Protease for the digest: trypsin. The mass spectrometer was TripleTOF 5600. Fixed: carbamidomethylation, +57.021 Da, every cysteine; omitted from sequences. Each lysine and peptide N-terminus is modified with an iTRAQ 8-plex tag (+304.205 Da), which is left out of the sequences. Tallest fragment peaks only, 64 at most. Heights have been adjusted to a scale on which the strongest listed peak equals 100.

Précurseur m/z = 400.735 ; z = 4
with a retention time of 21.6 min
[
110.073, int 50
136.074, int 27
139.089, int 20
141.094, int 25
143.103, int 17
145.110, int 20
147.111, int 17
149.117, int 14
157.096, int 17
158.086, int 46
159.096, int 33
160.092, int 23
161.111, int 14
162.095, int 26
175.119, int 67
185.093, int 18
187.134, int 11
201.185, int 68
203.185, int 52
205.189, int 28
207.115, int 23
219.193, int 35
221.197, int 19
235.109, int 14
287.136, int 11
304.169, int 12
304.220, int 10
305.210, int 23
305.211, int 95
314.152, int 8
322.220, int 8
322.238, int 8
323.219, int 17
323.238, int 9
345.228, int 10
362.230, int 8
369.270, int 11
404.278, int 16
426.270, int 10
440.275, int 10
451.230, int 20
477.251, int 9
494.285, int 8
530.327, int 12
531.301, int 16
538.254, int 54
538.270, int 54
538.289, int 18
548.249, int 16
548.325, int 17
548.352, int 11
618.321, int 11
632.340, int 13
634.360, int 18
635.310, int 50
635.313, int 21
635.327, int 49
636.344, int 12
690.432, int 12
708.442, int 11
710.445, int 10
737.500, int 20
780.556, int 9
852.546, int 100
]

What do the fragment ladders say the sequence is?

With a charge of 4+, the precursor at m/z 400.735 amounts to 1598.911 Da as a neutral molecule.

Series: y; read from: C-terminus; start: water plus a proton (19.018):
y1 175.119: +156.101 = R
y3 451.230: +276.111 = maybe E + F; order not shown
y4 538.254: +87.024 = S
y5 635.313: +97.059 = P
The whole peptide (MH+) lies 964.61 above the last y ion, matching an unread stretch

b ladder as read from the N-terminus, with a proton (1.007) as the base:
b1 737.500: +736.493 = K(+304.21) with the terminal +304.21
b2 852.546: +115.046 = D

b 852.546 plus y 635.313 differs from the neutral mass plus two protons by 113.07 = L/I

Partial sequence: KDLPS(276.111 Da)R. L = Leu or Ile.

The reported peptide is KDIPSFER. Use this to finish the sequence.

FE weighs 276.111, for the gap of 276.111.
Whole peptide: calculated 1598.924 Da, measured 1598.911.

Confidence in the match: 0.99
Fragment matches: y1 = 175.119, y2-NH3 = 287.136, whole tag = 305.211, y3 = 451.230, y4 = 538.254, y5 = 635.313, b1 = 737.500, b2 = 852.546